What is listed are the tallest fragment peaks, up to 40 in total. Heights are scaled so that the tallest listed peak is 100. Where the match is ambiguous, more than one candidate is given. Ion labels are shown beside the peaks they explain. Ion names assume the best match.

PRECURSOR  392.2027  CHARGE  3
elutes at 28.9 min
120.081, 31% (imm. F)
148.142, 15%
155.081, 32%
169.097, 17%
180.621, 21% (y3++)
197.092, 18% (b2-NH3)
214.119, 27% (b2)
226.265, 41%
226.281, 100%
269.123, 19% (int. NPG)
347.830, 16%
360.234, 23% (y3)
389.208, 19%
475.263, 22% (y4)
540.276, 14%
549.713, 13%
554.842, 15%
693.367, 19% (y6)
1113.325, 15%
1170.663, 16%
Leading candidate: VNPGNFADGRK, 90%
PTMs: none
Chemical formula: C50H79N17O16
Calculated monoisotopic mass: 1173.5891 Da
Intensity explained: 37%
Precursor neutral mass: 1173.586 Da
Order not fixed by the main ion series: V1-N2, P3-N5, F6-A7, G9-K11

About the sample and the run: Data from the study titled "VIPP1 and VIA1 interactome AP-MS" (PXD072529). Species listed for the study: Synechocystis sp. PCC 6803 and Chlamydomonas reinhardtii. Experimental condition: extract: co-immunoprecipitation eluate, in-gel trypsin digest. Digestion enzyme: trypsin. The fragmentation method was HCD.